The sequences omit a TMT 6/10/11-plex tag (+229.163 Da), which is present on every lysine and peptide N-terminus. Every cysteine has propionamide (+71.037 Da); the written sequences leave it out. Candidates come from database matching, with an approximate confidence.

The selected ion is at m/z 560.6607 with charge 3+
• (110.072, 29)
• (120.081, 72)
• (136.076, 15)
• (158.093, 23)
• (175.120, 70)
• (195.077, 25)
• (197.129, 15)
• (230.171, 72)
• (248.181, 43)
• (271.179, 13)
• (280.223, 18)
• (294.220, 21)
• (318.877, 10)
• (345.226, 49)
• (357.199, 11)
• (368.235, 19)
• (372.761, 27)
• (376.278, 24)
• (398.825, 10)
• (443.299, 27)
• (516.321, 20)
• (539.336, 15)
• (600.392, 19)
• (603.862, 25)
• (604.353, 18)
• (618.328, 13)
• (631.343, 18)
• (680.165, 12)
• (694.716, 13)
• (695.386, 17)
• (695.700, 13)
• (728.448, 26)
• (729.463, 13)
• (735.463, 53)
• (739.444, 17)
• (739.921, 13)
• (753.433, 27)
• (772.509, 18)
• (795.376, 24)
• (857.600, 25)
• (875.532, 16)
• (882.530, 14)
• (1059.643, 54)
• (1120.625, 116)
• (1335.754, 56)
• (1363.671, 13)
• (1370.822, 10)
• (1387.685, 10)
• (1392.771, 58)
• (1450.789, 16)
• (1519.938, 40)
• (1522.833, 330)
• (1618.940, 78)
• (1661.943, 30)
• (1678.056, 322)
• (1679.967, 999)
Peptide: KGQLCFEGLR [high, 99%]
Modifications: only the fixed ones | Elemental formula: C69[13C]8H128N18[15N]2O19S | Calculated mass: 1678.9594 Da | Precursor error: +0.5 ppm | Share of listed intensity explained: 51% | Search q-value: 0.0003 | Neutral mass: 1678.960 Da | Residues whose order the peaks leave open: G2-Q3
Peaks accounted for:
• (110.072, 29) <unknown>
• (120.081, 72) <imm. F>
• (136.076, 15) <unknown>
• (158.093, 23) <y1-NH3>
• (175.120, 70) <y1>
• (195.077, 25) <unknown>
• (197.129, 15) <unknown>
• (230.171, 72) <whole tag>
• (248.181, 43) <unknown>
• (271.179, 13) <y2-NH3>
• (280.223, 18) <unknown>
• (294.220, 21) <b1(2+)>
• (318.877, 10) <unknown>
• (345.226, 49) <y3>
• (357.199, 11) <unknown>
• (368.235, 19) <unknown>
• (372.761, 27) <unknown>
• (376.278, 24) <unknown>
• (398.825, 10) <unknown>
• (443.299, 27) <b4(2+)>
• (516.321, 20) <unknown>
• (539.336, 15) <unknown>
• (600.392, 19) <unknown>
• (603.862, 25) <b6(2+)>
• (604.353, 18) <unknown>
• (618.328, 13) <unknown>
• (631.343, 18) <unknown>
• (680.165, 12) <unknown>
• (694.716, 13) <unknown>
• (695.386, 17) <unknown>
• (695.700, 13) <unknown>
• (728.448, 26) <unknown>
• (729.463, 13) <unknown>
• (735.463, 53) <unknown>
• (739.444, 17) <unknown>
• (739.921, 13) <unknown>
• (753.433, 27) <b9(2+)>
• (772.509, 18) <b3>
• (795.376, 24) <y6>
• (857.600, 25) <unknown>
• (875.532, 16) <unknown>
• (882.530, 14) <unknown>
• (1059.643, 54) <b5>
• (1120.625, 116) <unknown>
• (1335.754, 56) <b7>
• (1363.671, 13) <unknown>
• (1370.822, 10) <unknown>
• (1387.685, 10) <unknown>
• (1392.771, 58) <b8>
• (1450.789, 16) <unknown>
• (1519.938, 40) <unknown>
• (1522.833, 330) <unknown>
• (1618.940, 78) <unknown>
• (1661.943, 30) <unknown>
• (1678.056, 322) <unknown>
• (1679.967, 999) <prec>

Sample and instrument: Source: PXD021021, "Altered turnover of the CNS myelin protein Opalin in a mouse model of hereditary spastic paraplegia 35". Derived from Mus musculus. Recorded for this sample: material: brain myelin; mixed conditions: wild type and FA2H knockout at 6, 13 and 17 months. The proteins underwent trypsin digestion. The instrument used was LTQ Orbitrap Velos. Charge deconvolution was applied to those fragments whose charge was readable.